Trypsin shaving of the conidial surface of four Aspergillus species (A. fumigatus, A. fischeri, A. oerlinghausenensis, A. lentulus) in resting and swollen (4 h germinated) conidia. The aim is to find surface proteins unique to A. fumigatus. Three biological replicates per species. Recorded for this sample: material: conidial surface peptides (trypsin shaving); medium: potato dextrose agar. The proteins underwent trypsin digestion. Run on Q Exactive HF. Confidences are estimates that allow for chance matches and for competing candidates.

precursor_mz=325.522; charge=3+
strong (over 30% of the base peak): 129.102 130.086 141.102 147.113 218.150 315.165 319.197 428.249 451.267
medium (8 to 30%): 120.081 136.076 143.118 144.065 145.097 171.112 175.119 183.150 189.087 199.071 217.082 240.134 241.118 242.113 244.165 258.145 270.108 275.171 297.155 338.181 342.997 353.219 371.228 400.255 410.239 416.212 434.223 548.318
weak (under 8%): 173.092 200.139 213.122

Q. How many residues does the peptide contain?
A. Residues: 9.

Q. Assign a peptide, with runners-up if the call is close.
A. KEIGLDTAK (99%)

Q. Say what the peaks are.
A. y1-H2O = 129.102, y1-NH3 = 130.086, int(IG-CO) = 143.118, int(TA-CO) = 145.097, y1 = 147.113, int(IG) = 171.112, int(TA) = 173.092, int(DT-CO) = 189.087, int(DT-H2O) = 199.071, y2-H2O = 200.139, int(DT) = 217.082, y2 = 218.150, b2-H2O = 240.134, b2-NH3 = 241.118, b2 = 258.145, y3 = 319.197, b3-H2O = 353.219, b3 = 371.228, a4 = 400.255, b4-H2O = 410.239, y4-H2O = 416.212, b4 = 428.249, y4 = 434.223

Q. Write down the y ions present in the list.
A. y1, y2, y3 and y4.

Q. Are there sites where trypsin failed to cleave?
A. 1 missed: after K1.

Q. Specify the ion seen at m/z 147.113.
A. The peak at m/z 147.113 is y1: the last residue (K), charge 1+.

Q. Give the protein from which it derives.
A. chitinase (IFM46972_03239, A0A8H3NKA1, Aspergillus udagawae), residues 228 to 236 (other genes whose proteins hold it: 3).